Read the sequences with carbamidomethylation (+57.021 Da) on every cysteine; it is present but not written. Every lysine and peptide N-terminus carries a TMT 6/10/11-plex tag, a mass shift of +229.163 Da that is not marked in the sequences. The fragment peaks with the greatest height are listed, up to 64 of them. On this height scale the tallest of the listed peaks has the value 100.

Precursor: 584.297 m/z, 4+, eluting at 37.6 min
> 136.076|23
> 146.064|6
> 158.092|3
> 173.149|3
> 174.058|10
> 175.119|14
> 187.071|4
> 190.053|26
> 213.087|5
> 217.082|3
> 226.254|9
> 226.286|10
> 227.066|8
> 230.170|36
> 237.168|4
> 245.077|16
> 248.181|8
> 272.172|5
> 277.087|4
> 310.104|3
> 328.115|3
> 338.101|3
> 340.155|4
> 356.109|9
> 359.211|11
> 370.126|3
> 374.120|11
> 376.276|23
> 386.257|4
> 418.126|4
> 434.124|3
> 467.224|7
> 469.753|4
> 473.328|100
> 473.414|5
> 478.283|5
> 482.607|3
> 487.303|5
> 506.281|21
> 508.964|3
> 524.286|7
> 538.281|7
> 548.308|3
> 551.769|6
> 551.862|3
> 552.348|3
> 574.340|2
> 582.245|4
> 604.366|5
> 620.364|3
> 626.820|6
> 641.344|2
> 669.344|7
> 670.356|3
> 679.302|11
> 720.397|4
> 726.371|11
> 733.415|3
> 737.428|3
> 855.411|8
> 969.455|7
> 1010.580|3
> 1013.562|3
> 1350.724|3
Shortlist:
#1 EFYGENIKESPDYER 0.99
Mods: only the fixed ones
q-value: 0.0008
Source protein: Aldehyde dehydrogenase family 3 member A2 (ALDH3A2, P51648)
Species: Homo sapiens
Neutral mass: 2333.159 Da
Labelled peaks:
136.076 → imm. Y
158.092 → y1-NH3
175.119 → y1
230.170 → intact tag
340.155 → y5(2+)
359.211 → b1
467.224 → y3
478.283 → a2
506.281 → b2
574.340 → internal-KES
582.245 → y4
626.820 → y8(2+)
641.344 → a3
669.344 → b3
679.302 → y5
720.397 → b8(2+)
726.371 → b4
855.411 → b5
969.455 → b6

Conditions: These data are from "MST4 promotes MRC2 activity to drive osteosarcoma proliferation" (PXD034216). Organism: Homo sapiens. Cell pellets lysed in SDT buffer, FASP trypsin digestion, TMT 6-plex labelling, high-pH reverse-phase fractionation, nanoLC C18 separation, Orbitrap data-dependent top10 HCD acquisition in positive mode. Sample details: strain: SaOS-2; material: osteosarcoma cells; tmt mix: MST4 overexpression and empty vector control, three replicates each. The proteins had been digested by trypsin. Fragmentation by HCD; spectra measured on Orbitrap Fusion.